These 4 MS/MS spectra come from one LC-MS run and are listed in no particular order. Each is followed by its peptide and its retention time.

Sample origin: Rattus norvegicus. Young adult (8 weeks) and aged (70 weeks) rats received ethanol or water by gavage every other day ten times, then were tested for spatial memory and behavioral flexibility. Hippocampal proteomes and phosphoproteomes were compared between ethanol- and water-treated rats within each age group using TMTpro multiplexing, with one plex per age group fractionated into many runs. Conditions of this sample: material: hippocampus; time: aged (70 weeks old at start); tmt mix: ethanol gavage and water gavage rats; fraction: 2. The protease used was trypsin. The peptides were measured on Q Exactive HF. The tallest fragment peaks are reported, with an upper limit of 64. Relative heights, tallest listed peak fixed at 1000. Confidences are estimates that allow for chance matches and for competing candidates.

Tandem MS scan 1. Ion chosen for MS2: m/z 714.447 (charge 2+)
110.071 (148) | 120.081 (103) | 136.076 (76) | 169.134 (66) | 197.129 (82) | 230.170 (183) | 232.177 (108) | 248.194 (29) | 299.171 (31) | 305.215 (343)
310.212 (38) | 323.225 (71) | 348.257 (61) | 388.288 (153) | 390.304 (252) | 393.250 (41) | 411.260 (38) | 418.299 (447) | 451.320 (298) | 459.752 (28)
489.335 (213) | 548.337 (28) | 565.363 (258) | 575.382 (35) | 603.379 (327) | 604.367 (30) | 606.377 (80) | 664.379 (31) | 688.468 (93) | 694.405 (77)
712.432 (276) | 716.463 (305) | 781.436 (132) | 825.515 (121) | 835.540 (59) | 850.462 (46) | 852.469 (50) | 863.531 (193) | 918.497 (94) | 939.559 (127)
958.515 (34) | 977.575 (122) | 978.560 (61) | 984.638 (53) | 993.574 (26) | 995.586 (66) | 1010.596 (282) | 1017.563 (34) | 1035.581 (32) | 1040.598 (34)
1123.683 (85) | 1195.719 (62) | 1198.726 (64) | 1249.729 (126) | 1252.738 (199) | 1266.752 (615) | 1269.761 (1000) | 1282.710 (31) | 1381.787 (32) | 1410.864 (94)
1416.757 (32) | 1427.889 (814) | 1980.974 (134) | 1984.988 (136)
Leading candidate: (+304.21)-IANLFNK(+304.21) [99%]
Fragment assignments: F immonium at 120.081, ANL internal at 299.171, whole tag at 305.215, a1 at 390.304, b1 at 418.299, y1 at 451.320, b2 at 489.335, y2-NH3 at 548.337, y2 at 565.363, a3 at 575.382, b3 at 603.379, a4 at 688.468, y3 at 712.432, b4 at 716.463, y4 at 825.515, a5 at 835.540, b5 at 863.531, y5 at 939.559, b6 at 977.575, y6-NH3 at 993.574, y6 at 1010.596, prec at 1427.889
Eluted at 76.4 min

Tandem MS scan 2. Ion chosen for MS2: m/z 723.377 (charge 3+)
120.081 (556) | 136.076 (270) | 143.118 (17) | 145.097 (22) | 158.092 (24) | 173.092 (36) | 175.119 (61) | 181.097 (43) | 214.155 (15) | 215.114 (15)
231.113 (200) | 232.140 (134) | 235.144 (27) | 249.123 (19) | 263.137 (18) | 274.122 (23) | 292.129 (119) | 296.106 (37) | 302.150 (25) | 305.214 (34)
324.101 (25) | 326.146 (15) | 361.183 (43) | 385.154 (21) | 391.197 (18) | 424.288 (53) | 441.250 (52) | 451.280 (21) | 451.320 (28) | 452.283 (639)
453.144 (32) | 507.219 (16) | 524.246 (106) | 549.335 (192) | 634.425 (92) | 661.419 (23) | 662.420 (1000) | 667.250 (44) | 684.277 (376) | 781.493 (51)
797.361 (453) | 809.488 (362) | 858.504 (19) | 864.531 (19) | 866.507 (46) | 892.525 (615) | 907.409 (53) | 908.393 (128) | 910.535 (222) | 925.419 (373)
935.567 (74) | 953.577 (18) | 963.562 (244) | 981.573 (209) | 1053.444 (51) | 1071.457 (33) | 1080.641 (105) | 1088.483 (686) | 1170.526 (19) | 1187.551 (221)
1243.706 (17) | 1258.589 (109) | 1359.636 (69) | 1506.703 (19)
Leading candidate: (+304.21)-FPLFTAVYQIC(+57.02)YEGR [99%]
Fragment assignments: F immonium at 120.081, Y immonium at 136.076, TA-CO internal at 145.097, y1-NH3 at 158.092, TA internal at 173.092, y1 at 175.119, y3++ at 181.097, y2-NH3 at 215.114, FT-H2O internal at 231.113, y2 at 232.140, VY-CO internal at 235.144, FT internal at 249.123, VY internal at 263.137, IC(+57.02) internal at 274.122, YQ internal at 292.129, C(+57.02)Y-CO internal at 296.106, whole tag at 305.214, C(+57.02)Y internal at 324.101, y3 at 361.183, VYQ internal at 391.197, a1 at 424.288, b1 at 452.283, C(+57.02)YE internal at 453.144, y4-NH3 at 507.219, y4 at 524.246, b2 at 549.335, a3 at 634.425, b3 at 662.420, y5-NH3 at 667.250, y5 at 684.277, a4 at 781.493, y6 at 797.361, b4 at 809.488, b5-H2O at 892.525, y7-H2O at 907.409, y7-NH3 at 908.393, b5 at 910.535, y7 at 925.419, a6 at 953.577, b6-H2O at 963.562, b6 at 981.573, y8-NH3 at 1071.457, b7 at 1080.641, y8 at 1088.483, y9-NH3 at 1170.526, y9 at 1187.551, b8 at 1243.706, y10 at 1258.589, y11 at 1359.636, y12 at 1506.703
Eluted at 99.7 min

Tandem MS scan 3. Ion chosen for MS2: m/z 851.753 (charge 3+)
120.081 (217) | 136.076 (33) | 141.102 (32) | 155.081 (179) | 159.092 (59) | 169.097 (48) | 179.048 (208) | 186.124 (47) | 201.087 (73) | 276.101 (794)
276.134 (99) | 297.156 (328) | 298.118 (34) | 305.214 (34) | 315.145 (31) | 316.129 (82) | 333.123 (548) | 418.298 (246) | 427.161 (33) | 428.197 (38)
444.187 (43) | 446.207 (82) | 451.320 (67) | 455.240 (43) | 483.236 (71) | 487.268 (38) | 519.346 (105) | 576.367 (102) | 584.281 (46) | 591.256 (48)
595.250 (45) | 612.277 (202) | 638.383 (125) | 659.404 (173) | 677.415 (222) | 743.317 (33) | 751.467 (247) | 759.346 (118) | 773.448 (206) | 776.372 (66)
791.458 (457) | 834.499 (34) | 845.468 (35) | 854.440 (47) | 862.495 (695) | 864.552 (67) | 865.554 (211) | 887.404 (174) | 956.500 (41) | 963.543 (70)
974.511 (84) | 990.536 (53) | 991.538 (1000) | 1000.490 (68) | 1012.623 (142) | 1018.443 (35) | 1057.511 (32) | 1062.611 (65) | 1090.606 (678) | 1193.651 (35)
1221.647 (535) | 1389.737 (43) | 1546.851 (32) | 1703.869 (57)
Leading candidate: (+304.21)-ITGTNAEVMPAQWEFQIGPC(+57.02) [99%]
Fragment assignments: F immonium at 120.081, PA-CO internal at 141.102, GP internal at 155.081, W immonium at 159.092, PA internal at 169.097, y1 at 179.048, AE internal at 201.087, y2 at 276.101, FQ internal at 276.134, PAQ internal at 297.156, WE-H2O internal at 298.118, whole tag at 305.214, QW internal at 315.145, WE internal at 316.129, y3 at 333.123, b1 at 418.298, y4-H2O at 428.197, QWE internal at 444.187, y4 at 446.207, PAQW internal at 483.236, b2 at 519.346, b3 at 576.367, QWEF internal at 591.256, PAQWE internal at 612.277, b4-H2O at 659.404, b4 at 677.415, PAQWEF internal at 759.346, b5-H2O at 773.448, b5 at 791.458, a6 at 834.499, b6-NH3 at 845.468, b6 at 862.495, a7 at 963.543, b7-NH3 at 974.511, b7 at 991.538, y8-H2O at 1018.443, a8 at 1062.611, b8 at 1090.606, a9 at 1193.651, b9 at 1221.647, b11 at 1389.737, b13 at 1703.869
Eluted at 101.8 min

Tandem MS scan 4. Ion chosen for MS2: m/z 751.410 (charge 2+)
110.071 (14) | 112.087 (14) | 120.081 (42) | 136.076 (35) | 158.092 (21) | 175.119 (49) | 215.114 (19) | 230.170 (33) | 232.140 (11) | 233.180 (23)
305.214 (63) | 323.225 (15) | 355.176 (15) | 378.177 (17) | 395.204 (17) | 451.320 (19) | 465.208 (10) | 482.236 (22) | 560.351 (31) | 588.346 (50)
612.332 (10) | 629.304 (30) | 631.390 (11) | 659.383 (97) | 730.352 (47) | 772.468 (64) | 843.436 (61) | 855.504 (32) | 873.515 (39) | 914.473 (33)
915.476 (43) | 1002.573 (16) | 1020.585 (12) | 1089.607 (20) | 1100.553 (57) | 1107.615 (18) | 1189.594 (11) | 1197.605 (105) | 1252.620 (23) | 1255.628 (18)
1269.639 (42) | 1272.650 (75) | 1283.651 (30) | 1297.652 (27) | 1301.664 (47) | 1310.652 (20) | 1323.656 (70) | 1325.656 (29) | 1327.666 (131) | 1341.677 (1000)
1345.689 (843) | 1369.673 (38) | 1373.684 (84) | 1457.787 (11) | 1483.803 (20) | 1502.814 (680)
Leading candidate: (+304.21)-PWALTFSYGR [99%]
Fragment assignments: R-NH3 immonium at 112.087, F immonium at 120.081, Y immonium at 136.076, y1-NH3 at 158.092, y1 at 175.119, y2-NH3 at 215.114, y2 at 232.140, whole tag at 305.214, y3-NH3 at 378.177, y3 at 395.204, y4-NH3 at 465.208, y4 at 482.236, a2 at 560.351, b2 at 588.346, y5 at 629.304, a3 at 631.390, b3 at 659.383, y6 at 730.352, b4 at 772.468, y7 at 843.436, b5-H2O at 855.504, b5 at 873.515, y8 at 914.473, b6-H2O at 1002.573, b6 at 1020.585, b7-H2O at 1089.607, y9 at 1100.553, b7 at 1107.615
Eluted at 84.1 min